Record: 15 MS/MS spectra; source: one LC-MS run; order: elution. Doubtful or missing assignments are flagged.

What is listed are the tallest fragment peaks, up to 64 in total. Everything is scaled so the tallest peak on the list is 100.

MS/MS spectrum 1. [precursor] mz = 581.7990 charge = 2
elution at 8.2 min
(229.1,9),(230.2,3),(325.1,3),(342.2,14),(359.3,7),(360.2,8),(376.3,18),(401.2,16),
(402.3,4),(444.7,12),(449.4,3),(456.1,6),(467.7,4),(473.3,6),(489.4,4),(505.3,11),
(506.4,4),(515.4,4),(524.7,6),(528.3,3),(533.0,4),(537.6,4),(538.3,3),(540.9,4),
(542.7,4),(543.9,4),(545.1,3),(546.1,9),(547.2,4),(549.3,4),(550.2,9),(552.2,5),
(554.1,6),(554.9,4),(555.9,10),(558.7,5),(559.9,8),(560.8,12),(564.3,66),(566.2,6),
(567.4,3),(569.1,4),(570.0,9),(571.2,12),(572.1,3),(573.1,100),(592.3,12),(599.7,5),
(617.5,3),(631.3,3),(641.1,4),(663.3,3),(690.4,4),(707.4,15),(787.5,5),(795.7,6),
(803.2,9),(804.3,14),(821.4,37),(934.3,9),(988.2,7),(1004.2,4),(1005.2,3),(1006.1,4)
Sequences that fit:
1) [TMT6plex]-EEENTVGR (medium)
Fragment matches: b1 = 359.3; y5 = 546.1; y5 13C = 547.2; parent-H2O++ = 573.1; y7 = 804.3

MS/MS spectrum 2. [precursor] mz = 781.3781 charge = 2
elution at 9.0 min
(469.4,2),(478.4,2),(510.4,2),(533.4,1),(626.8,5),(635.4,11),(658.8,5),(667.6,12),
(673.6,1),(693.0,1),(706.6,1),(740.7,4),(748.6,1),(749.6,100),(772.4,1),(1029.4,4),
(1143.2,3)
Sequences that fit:
1) [Acetyl]-ADQGEK[TMT6plex]ENPM[Oxidation]R (fairly high)
Modified residues: acetylation on the N-terminus, a TMT 6/10/11-plex tag on K6 and oxidation on M10 | Matched intensity: 10% | From protein: Isoform 2 of Large ribosomal subunit protein uL5 (RPL11, P62913-2) | Stretches of unproven order: A1-D2, Q3-E7, N8-R11
Fragment matches: y9++ = 667.6; b7 = 1029.4

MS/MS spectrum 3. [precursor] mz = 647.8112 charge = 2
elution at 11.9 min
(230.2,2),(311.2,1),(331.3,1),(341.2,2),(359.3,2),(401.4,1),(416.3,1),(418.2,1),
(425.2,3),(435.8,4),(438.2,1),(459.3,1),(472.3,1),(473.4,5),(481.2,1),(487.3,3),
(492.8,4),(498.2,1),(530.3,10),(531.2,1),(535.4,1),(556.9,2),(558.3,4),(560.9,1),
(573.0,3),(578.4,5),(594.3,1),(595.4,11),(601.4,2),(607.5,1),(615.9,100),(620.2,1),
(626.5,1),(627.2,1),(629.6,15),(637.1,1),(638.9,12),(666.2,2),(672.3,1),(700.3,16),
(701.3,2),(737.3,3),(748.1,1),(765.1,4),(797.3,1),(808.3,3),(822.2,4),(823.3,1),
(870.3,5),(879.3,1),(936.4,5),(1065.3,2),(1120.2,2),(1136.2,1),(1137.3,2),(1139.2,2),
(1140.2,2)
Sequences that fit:
1) [TMT6plex]-IEEM[Oxidation]ENER (fairly high)
Modified residues: a TMT 6/10/11-plex tag on the N-terminus and oxidation on M4 | Matched intensity: 9% | From protein: Structural maintenance of chromosomes protein 5 (SMC5, Q8IY18) | Stretches of unproven order: I1-E3, M4-R8
Fragment matches: y4-NH3 = 530.3; y4-NH3 13C = 531.2; b3 = 601.4; parent-H2O++ = 638.9

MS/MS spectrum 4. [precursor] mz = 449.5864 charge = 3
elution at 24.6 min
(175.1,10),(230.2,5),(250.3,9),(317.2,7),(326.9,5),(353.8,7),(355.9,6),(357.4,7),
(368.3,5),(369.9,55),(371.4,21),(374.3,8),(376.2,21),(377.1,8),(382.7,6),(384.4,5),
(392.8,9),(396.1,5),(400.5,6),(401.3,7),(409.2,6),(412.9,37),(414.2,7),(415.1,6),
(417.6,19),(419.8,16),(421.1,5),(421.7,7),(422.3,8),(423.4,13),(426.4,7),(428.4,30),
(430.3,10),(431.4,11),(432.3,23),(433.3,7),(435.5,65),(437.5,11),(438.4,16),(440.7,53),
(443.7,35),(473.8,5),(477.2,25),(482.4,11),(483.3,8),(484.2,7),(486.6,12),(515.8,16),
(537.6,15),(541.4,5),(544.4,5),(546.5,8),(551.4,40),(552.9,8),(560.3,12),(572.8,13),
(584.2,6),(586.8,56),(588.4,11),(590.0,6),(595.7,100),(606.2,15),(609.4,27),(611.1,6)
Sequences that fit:
1) [TMT6plex]-LRIEEC[Carbamidomethyl]AAR (high)
Modified residues: a TMT 6/10/11-plex tag on the N-terminus and carbamidomethylation on C6 | Matched intensity: 24% | From protein: Methylmalonyl-CoA mutase, mitochondrial (MMUT, P22033) | Stretches of unproven order: L1-R2
Fragment matches: y1 = 175.1; b2++ = 250.3; y3 = 317.2; y6++ = 368.3; b4++ = 371.4; parent-H2O+++ = 443.7; y4 = 477.2; b2-NH3 = 482.4; b6++ = 515.8; b7++ = 551.4; b8++ = 586.8; y5 = 606.2

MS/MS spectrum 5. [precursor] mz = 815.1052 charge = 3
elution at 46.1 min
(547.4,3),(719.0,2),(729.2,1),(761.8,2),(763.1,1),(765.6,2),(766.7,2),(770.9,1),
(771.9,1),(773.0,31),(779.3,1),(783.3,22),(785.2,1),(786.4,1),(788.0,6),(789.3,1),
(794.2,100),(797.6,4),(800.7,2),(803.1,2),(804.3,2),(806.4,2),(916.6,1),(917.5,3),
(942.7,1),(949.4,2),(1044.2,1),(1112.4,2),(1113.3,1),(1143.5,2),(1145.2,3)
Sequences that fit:
1) [TMT6plex]-TTDM[Oxidation]APSK[TMT6plex]ETEM[Oxidation]ALAK[TMT6plex] (fairly high)
Modified residues: a TMT 6/10/11-plex tag on the N-terminus, oxidation on M4, a TMT 6/10/11-plex tag on K8, oxidation on M12 and a TMT 6/10/11-plex tag on K16 | Matched intensity: 12% | From protein: Microtubule-associated protein 4 (MAP4, P27816) | Stretches of unproven order: T1-D3, M4-K16
Fragment matches: b3 = 547.4; y10-NH3++ = 783.3

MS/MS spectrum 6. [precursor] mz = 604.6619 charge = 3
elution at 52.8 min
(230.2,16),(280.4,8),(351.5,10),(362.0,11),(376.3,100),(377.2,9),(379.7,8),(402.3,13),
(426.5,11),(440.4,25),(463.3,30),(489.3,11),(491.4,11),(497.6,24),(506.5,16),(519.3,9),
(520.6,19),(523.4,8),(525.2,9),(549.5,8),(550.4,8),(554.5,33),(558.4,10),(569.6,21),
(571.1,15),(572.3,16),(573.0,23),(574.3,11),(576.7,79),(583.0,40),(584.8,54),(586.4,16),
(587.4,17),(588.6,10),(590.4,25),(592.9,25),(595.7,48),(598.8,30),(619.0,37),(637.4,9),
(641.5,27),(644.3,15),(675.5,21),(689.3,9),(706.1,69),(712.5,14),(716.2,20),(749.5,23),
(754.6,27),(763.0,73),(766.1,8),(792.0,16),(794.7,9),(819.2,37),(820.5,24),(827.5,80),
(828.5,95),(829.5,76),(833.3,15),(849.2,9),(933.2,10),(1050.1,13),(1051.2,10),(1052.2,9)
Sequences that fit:
1) [TMT6plex]-RWEYENELSK[TMT6plex] (high)
Modified residues: a TMT 6/10/11-plex tag on the N-terminus and a TMT 6/10/11-plex tag on K10 | Matched intensity: 25% | From protein: Desmoplakin (DSP, P15924) | Stretches of unproven order: R1-W2, Y4-E5
Fragment matches: b3++ = 351.5; y1 = 376.3; y1 13C = 377.2; y2 = 463.3; b5++ = 497.6; b6++ = 554.5; y3-H2O = 558.4; b2 = 572.3; y3 = 576.7; parent-H2O+++ = 598.8; b7++ = 619.0; b8++ = 675.5

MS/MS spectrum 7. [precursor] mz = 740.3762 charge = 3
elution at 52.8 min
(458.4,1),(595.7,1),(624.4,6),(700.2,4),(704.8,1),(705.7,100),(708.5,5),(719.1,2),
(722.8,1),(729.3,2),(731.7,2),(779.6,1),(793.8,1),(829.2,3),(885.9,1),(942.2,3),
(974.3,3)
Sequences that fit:
1) [TMT6plex]-DC[Carbamidomethyl]HHLGIQNNFDYK[TMT6plex] (low)
Fragment matches: b3-H2O = 624.4

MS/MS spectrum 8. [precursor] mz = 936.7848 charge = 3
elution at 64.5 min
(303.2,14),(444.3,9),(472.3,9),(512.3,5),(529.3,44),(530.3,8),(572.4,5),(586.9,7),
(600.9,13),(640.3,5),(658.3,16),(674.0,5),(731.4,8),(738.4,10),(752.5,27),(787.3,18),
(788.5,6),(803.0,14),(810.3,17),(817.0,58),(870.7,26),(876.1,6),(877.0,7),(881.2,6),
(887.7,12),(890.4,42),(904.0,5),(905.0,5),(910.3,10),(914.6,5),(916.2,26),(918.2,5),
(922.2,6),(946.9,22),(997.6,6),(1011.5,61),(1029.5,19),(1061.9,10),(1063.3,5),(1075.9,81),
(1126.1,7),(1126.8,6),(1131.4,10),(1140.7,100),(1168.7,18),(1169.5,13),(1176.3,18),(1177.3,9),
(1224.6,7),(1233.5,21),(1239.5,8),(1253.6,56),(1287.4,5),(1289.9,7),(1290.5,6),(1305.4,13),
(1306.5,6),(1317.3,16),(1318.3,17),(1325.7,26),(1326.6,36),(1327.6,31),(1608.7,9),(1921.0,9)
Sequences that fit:
1) [TMT6plex]-LESTARPSESSEEFLEEEPEQR (high)
Modified residues: a TMT 6/10/11-plex tag on the N-terminus | Matched intensity: 60% | From protein: Soluble lamin-associated protein of 75 kDa (FAM169A, Q9Y6X4) | Stretches of unproven order: S3-A5, P7-E9, S10-E13, P19-E20, Q21-R22
Fragment matches: y2 = 303.2; a2 or b6++ = 444.3; b2 = 472.3; y4-NH3 = 512.3; y4 = 529.3; y4 13C = 530.3; b9++ = 600.9; y5-H2O = 640.3; y5 = 658.3; b5 = 731.4; b12++ or y12-H2O++ = 752.5; y6 = 787.3; b13++ = 817.0; b6 = 887.7; b14++ = 890.4; y15-H2O++ = 904.0; b15++ = 946.9; b16++ = 1011.5; y8 = 1029.5; b17++ = 1075.9; b18++ = 1140.7; y21-H2O++ = 1224.6; y21++ = 1233.5; b20++ = 1253.6; y13 = 1608.7

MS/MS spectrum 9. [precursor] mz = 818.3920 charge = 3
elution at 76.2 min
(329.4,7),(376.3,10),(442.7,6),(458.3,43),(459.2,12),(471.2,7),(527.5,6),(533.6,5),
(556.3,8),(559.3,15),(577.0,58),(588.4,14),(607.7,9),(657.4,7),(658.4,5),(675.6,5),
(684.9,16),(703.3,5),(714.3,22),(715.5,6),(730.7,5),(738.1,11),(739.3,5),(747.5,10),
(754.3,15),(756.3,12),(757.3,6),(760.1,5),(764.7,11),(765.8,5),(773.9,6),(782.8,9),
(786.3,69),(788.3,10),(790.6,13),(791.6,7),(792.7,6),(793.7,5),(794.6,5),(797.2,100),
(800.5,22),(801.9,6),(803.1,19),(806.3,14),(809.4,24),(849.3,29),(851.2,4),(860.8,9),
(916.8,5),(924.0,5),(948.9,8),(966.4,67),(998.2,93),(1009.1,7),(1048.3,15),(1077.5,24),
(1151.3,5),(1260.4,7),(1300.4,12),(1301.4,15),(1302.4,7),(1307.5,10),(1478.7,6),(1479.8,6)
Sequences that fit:
1) [TMT6plex]-ESSPTSPVAETEGTIMEESSR (fairly high)
Modified residues: a TMT 6/10/11-plex tag on the N-terminus | Matched intensity: 16% | From protein: E3 ubiquitin-protein ligase UBR2 (UBR2, Q8IWV8) | Stretches of unproven order: S2-P7, V8-A9, T11-T14, E17-R21
Fragment matches: b7++ = 458.3; b10++ = 607.7; y12++ = 684.9; y6 = 738.1; y6 13C = 739.3; b6-H2O = 800.5; b14++ = 801.9; y15-H2O++ = 809.4; b16++ = 924.0; y20++ = 1048.3

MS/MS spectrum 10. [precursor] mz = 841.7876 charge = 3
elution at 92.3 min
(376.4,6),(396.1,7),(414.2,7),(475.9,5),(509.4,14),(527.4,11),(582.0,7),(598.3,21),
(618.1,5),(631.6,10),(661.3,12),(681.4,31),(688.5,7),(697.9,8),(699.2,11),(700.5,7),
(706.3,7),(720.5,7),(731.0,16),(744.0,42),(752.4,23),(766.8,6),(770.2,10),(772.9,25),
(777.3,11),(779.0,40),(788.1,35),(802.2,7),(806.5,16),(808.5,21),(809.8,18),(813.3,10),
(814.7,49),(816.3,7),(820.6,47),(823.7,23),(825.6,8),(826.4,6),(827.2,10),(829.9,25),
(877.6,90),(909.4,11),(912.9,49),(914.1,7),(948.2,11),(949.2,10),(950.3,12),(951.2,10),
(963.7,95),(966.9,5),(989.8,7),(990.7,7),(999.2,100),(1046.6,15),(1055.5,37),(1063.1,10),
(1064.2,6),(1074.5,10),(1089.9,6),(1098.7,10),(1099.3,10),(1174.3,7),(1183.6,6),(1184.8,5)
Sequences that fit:
1) [Acetyl]-M[Oxidation]HSLATAAPVPTTLAQVDREK[TMT6plex] (high)
Modified residues: acetylation on the N-terminus, oxidation on M1 and a TMT 6/10/11-plex tag on K21 | Matched intensity: 54% | From protein: CCR4-NOT transcription complex subunit 9 (CNOT9, Q92600) | Stretches of unproven order: A8-V10, P11-D18, R19-E20
Fragment matches: y1 = 376.4; b3-H2O = 396.1; b3 = 414.2; b4-H2O = 509.4; b4 = 527.4; b5 = 598.3; y3 = 661.3; b6-H2O = 681.4; b6 = 699.2; y11++ = 744.0; b7-H2O or b15-H2O++ = 752.4; y20+++ = 779.0; y14++ = 877.6; y15++ = 912.9; y16++ = 963.7; y17++ = 999.2; y18-H2O++ = 1046.6; y18++ = 1055.5; y7 or b20++ = 1074.5; y19++ = 1099.3

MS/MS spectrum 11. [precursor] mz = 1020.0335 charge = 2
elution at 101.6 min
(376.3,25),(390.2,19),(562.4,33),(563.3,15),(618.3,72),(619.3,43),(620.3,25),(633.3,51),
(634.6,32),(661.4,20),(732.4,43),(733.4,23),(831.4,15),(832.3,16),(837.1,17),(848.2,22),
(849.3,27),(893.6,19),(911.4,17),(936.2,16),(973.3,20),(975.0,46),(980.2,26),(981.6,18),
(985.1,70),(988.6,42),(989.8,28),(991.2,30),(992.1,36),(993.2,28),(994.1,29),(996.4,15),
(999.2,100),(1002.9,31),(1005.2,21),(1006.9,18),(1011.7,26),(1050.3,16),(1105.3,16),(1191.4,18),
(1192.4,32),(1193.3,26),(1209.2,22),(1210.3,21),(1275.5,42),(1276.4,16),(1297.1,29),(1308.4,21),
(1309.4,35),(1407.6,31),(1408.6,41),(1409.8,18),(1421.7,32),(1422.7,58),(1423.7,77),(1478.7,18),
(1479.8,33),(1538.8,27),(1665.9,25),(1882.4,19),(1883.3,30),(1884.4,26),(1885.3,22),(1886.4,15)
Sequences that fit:
1) [TMT6plex]-C[Carbamidomethyl]IDTESLC[Carbamidomethyl]VVAGEK[TMT6plex] (high)
Modified residues: a TMT 6/10/11-plex tag on the N-terminus, carbamidomethylation on C1, carbamidomethylation on C8 and a TMT 6/10/11-plex tag on K14 | Matched intensity: 17% | From protein: Exosome complex component RRP45 (EXOSC9, Q06265) | Stretches of unproven order: I2-D3, T4-V9, G12-E13
Fragment matches: y1 = 376.3; b1 = 390.2; y3 = 562.4; y3 13C = 563.3; b3 = 618.3; y4 = 633.3; y5 = 732.4; y5 13C = 733.4; y6 or b5-NH3 = 831.4; y11 = 1421.7

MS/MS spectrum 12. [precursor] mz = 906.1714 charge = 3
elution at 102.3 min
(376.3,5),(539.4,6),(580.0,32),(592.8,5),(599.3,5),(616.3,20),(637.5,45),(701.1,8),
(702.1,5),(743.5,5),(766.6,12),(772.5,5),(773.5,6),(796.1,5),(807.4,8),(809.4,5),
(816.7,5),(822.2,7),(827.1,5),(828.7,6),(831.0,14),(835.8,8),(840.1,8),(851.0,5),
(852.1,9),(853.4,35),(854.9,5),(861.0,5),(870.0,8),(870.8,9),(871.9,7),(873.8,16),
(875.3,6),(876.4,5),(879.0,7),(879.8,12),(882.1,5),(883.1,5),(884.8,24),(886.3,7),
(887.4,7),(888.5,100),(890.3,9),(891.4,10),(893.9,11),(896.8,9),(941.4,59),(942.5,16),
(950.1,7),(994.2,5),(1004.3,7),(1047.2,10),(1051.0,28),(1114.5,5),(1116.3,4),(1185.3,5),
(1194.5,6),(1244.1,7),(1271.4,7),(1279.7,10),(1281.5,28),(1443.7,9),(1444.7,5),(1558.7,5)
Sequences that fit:
1) [TMT6plex]-VK[TMT6plex]K[TMT6plex]DDEEEDPLDQLISR (high)
Modified residues: a TMT 6/10/11-plex tag on the N-terminus, a TMT 6/10/11-plex tag on K2 and a TMT 6/10/11-plex tag on K3 | Matched intensity: 48% | From protein: Cytochrome c oxidase assembly factor 4 homolog, mitochondrial (COA4, Q9NYJ1) | Stretches of unproven order: K2-D4, P10-D12, Q13-R17
Fragment matches: b4++ = 580.0; y5-NH3 = 599.3; y5 = 616.3; b5++ = 637.5; b7++ = 766.6; b8++ = 831.0; b9-H2O++ or b9-NH3++ = 879.8; b9++ = 888.5; y8 = 941.4; y8 13C = 942.5; b12++ = 1051.0; y16++ = 1194.5; y12 = 1443.7; y12 13C = 1444.7; y13 = 1558.7

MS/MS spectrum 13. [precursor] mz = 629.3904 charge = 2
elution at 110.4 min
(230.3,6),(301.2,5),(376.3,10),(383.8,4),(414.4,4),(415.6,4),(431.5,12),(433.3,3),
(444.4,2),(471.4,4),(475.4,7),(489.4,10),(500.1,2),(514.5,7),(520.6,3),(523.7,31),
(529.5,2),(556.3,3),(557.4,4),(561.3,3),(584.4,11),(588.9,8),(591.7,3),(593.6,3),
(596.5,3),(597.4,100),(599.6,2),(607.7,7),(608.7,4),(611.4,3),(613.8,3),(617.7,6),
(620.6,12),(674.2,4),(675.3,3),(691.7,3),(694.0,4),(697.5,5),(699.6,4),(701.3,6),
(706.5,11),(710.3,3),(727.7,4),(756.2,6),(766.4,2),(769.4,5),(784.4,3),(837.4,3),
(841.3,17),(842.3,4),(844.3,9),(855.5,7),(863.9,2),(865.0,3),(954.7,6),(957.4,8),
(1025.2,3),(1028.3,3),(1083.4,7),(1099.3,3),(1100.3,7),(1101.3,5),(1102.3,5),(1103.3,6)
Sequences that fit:
1) [TMT6plex]-ALGLLSAVER (high)
Modified residues: a TMT 6/10/11-plex tag on the N-terminus | Matched intensity: 19% | From protein: DENN domain-containing protein 4B (DENND4B, O75064) | Stretches of unproven order: G3-L4, E9-R10
Fragment matches: b1 = 301.2; a4 = 556.3; y5 = 561.3; b4 = 584.4; parent-H2O++ = 620.6; y6 = 674.2; b5 = 697.5; b6-H2O = 766.4; y7-H2O = 769.4; b6 = 784.4; b7-H2O = 837.4; y8 = 844.3; b7 = 855.5; b8 = 954.7; y9 = 957.4

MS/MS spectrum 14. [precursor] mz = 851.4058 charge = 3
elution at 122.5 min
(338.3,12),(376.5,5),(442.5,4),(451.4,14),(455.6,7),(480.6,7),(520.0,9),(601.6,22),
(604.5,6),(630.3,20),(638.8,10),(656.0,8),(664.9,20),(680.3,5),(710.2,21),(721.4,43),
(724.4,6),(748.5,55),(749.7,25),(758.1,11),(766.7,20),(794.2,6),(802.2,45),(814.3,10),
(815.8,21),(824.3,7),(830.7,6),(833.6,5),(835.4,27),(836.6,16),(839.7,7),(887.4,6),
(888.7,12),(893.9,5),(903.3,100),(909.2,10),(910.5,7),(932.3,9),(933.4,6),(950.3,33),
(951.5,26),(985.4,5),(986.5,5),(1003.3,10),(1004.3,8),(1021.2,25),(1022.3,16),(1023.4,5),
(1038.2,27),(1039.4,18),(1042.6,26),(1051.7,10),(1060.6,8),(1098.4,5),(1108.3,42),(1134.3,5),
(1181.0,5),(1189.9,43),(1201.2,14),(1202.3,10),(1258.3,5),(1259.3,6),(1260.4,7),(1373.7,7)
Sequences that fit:
1) [TMT6plex]-YSPM[Oxidation]NAEYGC[Carbamidomethyl]LADSPSLLYR (high)
Modified residues: a TMT 6/10/11-plex tag on the N-terminus, oxidation on M4 and carbamidomethylation on C10 | Matched intensity: 56% | From protein: FRAS1-related extracellular matrix protein 2 (FREM2, Q5SZK8) | Stretches of unproven order: Y1-A6, P15-L17
Fragment matches: y11-H2O++ = 638.8; b10++ = 710.2; y6 = 748.5; y13++ = 758.1; b11++ = 766.7; b12++ = 802.2; y7 = 835.4; b14-H2O++ = 893.9; b14++ = 903.3; b6 = 909.2; y8-H2O = 932.3; y8 = 950.3; y9-H2O = 1003.3; y9 or b7-NH3 = 1021.2; b7 = 1038.2; b17-H2O++ = 1042.6; b17++ = 1051.7; b18++ = 1108.3; y10 = 1134.3; b19++ = 1189.9; b8 = 1201.2; b8 13C = 1202.3; b9 = 1258.3

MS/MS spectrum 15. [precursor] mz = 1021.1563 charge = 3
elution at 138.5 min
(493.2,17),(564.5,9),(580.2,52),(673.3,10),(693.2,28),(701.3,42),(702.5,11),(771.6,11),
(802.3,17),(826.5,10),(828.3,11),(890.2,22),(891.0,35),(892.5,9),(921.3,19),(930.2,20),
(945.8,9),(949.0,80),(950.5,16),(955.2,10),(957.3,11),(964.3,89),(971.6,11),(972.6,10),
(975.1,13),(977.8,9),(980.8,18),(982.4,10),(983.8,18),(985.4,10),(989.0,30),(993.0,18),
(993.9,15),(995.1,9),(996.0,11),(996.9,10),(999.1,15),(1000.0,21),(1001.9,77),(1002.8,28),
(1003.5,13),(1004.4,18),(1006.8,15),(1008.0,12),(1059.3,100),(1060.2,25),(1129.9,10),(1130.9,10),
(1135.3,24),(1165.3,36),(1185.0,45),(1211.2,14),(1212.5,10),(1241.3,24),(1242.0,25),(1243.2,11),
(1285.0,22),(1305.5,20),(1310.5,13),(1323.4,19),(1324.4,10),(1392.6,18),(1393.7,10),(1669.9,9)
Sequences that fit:
1) [TMT6plex]-TGDGLEGAEPSGQLQNIDEEVISSAC[Carbamidomethyl]R (fairly high)
Modified residues: a TMT 6/10/11-plex tag on the N-terminus and carbamidomethylation on C26 | Matched intensity: 46% | From protein: DNA-binding protein RFX7 (RFX7, Q2KHR2) | Stretches of unproven order: T1-L5, G7-A8, P10-L14, S24-R27
Fragment matches: y4 = 493.2; y5 = 580.2; b5 = 673.3; y6 = 693.2; b14++ = 771.6; b6 = 802.3; b16++ = 892.5; y8 = 921.3; b8 = 930.2; b17++ = 949.0; y18++ = 1001.9; b18++ = 1006.8; b9 = 1059.3; b9 13C = 1060.2; b20++ = 1135.3; y10 = 1165.3; b21++ = 1185.0; b23++ = 1285.0; y12 = 1392.6; y12 13C = 1393.7

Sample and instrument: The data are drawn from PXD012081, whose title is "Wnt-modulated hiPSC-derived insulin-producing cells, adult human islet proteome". Origin (species): Homo sapiens. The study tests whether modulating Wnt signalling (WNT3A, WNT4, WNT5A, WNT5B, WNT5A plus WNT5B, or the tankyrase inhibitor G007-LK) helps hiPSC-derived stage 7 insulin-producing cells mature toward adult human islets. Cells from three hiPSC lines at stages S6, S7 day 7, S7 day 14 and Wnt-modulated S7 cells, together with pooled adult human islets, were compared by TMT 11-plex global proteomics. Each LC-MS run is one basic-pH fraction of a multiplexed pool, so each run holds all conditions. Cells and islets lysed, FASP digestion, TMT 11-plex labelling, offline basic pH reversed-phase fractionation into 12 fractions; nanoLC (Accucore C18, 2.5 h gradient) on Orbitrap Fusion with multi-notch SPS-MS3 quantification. Experimental condition: run type: fraction series; material: hiPSC-derived pancreatic endocrine cells and adult pancreatic islets (mixed in TMT pool); extract: basic pH reversed-phase peptide fraction. Digestion protease: trypsin. Spectra from Orbitrap Fusion, fragmentation method CID. The fragment scans are low resolution (about ±0.5 m/z).